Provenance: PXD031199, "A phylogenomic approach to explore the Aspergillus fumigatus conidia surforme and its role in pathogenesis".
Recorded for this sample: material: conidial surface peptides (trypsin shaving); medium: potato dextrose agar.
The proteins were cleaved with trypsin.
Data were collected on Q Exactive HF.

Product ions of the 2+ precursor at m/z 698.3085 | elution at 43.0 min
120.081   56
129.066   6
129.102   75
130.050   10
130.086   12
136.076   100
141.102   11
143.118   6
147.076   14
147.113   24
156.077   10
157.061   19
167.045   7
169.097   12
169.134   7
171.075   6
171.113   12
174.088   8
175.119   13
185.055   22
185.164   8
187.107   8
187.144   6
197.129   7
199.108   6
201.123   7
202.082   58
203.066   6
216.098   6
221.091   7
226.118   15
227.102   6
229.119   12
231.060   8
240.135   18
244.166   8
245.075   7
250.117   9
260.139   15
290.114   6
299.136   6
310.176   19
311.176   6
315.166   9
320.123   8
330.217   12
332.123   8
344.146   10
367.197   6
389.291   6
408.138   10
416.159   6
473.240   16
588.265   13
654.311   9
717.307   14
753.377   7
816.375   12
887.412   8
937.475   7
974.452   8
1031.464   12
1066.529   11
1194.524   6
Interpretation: SNYGSAVEDYYK 99%
Mods: none
Chemical formula: C62H86N14O23
Monoisotopic mass: 1394.5990 Da
Cleavages seen: 10 of 11
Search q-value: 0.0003
From protein: GPI anchored protein, putative (NFIA_106410, A1CX01)
Precursor neutral mass: 1394.602 Da
Specificity: one end was not made by the enzyme
Order taken from the database: S1-N2
Ions assigned:
129.102  y1-H2O
130.086  y1-NH3
136.076  imm Y
147.113  y1
174.088  a2
185.055  b2-NH3
202.082  b2
216.098  int GSA
310.176  y2
315.166  int GSAV
344.146  int VED
408.138  int EDY
473.240  y3
588.265  y4
717.307  y5
816.375  y6
887.412  y7
974.452  y8
1031.464  y9
1194.524  y10